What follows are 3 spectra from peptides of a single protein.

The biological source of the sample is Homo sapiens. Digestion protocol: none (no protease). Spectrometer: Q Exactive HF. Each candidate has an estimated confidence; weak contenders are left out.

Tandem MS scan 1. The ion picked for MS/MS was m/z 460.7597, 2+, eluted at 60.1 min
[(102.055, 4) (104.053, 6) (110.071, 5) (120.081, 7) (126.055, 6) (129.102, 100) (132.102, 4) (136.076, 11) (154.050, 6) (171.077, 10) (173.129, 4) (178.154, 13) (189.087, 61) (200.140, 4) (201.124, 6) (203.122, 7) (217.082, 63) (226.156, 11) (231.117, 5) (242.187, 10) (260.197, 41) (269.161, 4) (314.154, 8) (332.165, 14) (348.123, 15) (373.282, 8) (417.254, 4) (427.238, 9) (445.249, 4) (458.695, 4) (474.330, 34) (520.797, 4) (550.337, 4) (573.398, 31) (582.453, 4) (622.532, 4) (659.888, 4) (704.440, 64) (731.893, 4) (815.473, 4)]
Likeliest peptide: SEMVTIKL
P(correct): 0.99
Other possibilities: n/a
Interpreted peaks:
704.440 → y6+
217.082 → b2+
189.087 → a2+
260.197 → y2+
474.330 → y4+
573.398 → y5+
348.123 → b3+
332.165 → internal MVT
242.187 → y2-H2O+
314.154 → internal MVT-H2O
373.282 → y3+
203.122 → internal MV-CO
104.053 → immonium M
201.124 → internal VT
231.117 → internal MV
173.129 → internal VT-CO
445.249 → internal MVTI
815.473 → y7-H2O+
102.055 → immonium E
132.102 → y1+

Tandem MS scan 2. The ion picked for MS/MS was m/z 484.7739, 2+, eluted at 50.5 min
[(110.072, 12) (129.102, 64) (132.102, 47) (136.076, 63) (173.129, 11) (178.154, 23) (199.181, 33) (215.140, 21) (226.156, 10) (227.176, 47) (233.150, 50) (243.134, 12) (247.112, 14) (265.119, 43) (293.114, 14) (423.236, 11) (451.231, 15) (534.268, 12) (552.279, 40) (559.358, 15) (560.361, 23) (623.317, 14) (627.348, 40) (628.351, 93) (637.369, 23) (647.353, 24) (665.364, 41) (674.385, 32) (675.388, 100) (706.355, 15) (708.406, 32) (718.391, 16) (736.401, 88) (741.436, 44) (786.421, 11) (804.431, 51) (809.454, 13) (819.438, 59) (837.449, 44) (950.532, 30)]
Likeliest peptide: LEAHTIATL
P(correct): 0.99
Other possibilities: n/a
Interpreted peaks:
736.401 → b7+
819.438 → b8-H2O+
233.150 → y2+
132.102 → y1+
837.449 → b8+
665.364 → b6+
552.279 → b5+
708.406 → y7-H2O+
647.353 → b6-H2O+
637.369 → y6-H2O+
215.140 → a2+
718.391 → b7-H2O+
451.231 → b4+
809.454 → a8+
110.072 → immonium H
534.268 → b5-H2O+
243.134 → b2+
423.236 → a4+

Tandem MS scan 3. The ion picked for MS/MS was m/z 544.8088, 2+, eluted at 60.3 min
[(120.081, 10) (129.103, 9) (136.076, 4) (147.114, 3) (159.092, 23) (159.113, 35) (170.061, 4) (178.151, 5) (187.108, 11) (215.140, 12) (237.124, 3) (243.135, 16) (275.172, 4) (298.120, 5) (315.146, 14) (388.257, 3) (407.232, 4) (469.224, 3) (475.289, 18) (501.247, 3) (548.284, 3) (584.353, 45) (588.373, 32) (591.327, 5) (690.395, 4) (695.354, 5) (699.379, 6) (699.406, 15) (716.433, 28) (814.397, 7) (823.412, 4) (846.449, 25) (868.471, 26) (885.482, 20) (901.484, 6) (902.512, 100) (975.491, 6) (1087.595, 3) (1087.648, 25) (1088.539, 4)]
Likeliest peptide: SVWQISLQK
P(correct): 0.99
Other possibilities: n/a
Interpreted peaks:
902.512 → y7+
159.113 → a2+
588.373 → y5+
716.433 → y6+
159.092 → immonium W
885.482 → y7-NH3+
475.289 → y4+
699.406 → y6-NH3+
315.146 → internal WQ
187.108 → b2+
129.103 → y1-H2O+
275.172 → y2+
501.247 → b4+
147.114 → y1+
388.257 → y3+

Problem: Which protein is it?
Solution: NFX1-type zinc finger-containing protein 1 (ZNFX1, Q9P2E3).